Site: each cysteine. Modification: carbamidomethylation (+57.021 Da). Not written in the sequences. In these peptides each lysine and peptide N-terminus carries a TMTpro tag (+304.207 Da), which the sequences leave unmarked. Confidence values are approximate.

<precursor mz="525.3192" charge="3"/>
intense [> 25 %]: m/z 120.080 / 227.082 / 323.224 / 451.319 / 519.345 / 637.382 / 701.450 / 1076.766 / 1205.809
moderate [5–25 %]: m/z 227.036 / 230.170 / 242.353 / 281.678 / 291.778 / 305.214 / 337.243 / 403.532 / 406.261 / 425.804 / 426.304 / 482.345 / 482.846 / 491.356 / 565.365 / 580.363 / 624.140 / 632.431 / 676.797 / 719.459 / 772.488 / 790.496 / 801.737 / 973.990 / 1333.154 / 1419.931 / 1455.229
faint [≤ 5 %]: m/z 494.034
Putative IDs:
1. TLISAFGEK (prob. 99%)
Modified residues: only the fixed ones | Elemental formula: C60[13C]14H122N12[15N]4O20 | Mass error: -0.9 ppm | Share of listed intensity explained: 53% | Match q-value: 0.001 | Measured neutral mass: 1572.936 Da | Order not fixed by the main ion series: none
Matched peaks:
ion	m/z
y1+	451.319
y2+	580.363
y3+	637.382
b1+	406.261
b2+	519.345
b3+	632.431
b4+	719.459
b5+	790.496
y2-H2O++	281.678
b4-H2O+	701.450
b5-H2O+	772.488
imm(F)	120.080
cleaved tag	305.214

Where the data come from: Cleaved with trypsin. The measurements were made on Orbitrap Exploris 480. Fragment peaks have been charge-reduced to 1+ wherever their charge could be determined.